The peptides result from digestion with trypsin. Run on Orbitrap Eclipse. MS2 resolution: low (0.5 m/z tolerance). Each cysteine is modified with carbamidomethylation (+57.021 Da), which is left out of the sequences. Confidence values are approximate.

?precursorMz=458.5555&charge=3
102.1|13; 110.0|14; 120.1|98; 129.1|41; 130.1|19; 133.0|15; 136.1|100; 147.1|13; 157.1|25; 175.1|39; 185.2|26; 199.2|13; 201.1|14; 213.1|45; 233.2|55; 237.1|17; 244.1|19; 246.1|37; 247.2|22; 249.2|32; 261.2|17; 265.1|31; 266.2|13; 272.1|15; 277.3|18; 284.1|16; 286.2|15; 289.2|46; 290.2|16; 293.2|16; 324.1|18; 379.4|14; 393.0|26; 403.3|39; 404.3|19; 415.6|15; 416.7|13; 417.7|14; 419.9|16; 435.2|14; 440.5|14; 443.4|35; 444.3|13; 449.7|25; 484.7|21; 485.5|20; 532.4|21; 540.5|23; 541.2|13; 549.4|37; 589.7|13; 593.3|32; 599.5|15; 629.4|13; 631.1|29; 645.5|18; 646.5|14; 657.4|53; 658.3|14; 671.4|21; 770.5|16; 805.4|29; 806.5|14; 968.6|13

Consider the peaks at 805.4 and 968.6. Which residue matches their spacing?
With a residue mass of 163.1, tyrosine (Y) matches the gap of 163.2.

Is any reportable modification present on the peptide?
No, nothing to report.

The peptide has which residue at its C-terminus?
Arginine, R.

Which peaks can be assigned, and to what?
175.1 (y1 +R); 289.2 (y2 +N); 532.4 (y4 +KD); 645.5 (y5 +L); 805.4 (y6 +C); 403.3 (y6^2); 968.6 (y7 +Y); 484.7 (y7^2); 549.4 (y8^2 +E); 631.1 (y9^2 +Y); 277.3 (b2 +LY); 157.1 (y1-H2O); 272.1 (y2-NH3); 249.2 (a2); 136.1 (Imm-Y); 806.5 (y6 M+1)

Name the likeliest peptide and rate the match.
LYEYCLKDNR
Posterior probability: 0.99
Not ruled out: none found

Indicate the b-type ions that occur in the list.
b2.

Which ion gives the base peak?
m/z 136.1, ion Imm-Y, the immonium ion of tyrosine.